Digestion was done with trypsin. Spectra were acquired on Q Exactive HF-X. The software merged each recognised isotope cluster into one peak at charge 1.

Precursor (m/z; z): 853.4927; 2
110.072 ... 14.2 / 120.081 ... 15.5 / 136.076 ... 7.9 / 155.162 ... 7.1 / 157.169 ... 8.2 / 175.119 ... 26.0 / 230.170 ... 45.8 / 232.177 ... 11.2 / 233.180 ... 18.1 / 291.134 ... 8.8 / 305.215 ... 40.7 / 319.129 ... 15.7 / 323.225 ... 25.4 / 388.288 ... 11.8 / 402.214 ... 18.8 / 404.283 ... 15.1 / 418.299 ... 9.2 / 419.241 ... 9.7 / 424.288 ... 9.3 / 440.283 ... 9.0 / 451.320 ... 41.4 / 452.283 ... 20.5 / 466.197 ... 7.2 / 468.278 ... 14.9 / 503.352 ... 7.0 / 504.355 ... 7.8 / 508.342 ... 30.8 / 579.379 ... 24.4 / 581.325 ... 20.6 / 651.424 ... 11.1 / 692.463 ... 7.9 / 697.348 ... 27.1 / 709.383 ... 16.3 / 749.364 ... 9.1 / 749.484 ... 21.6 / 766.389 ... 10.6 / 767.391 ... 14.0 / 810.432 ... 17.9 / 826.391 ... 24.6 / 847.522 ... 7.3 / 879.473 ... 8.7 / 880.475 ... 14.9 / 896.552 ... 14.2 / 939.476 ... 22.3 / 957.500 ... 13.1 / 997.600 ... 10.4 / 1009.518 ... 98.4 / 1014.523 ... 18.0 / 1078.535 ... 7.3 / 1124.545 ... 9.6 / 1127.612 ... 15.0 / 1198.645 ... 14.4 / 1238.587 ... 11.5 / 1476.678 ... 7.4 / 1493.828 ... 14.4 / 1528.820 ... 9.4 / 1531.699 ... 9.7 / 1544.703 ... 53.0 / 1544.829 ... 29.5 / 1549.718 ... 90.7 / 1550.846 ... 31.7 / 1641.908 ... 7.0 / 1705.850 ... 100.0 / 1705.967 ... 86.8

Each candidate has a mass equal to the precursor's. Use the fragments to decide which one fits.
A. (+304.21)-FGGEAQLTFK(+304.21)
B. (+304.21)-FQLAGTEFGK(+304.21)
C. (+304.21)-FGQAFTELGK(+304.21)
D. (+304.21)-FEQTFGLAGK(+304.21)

D ((+304.21)-FEQTFGLAGK(+304.21)).

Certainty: confident
Peaks accounted for:
| m/z | ion |
|---|---|
| 120.081 | imm F |
| 305.215 | tag ion |
| 424.288 | a(1) |
| 451.320 | y(1) |
| 452.283 | b(1) |
| 508.342 | y(2) |
| 579.379 | y(3) |
| 581.325 | b(2) |
| 692.463 | y(4) |
| 709.383 | b(3) |
| 749.484 | y(5) |
| 810.432 | b(4) |
| 896.552 | y(6) |
| 957.500 | b(5) |
| 997.600 | y(7) |
| 1014.523 | b(6) |
| 1127.612 | b(7) |
| 1198.645 | b(8) |
| 1705.967 | prec |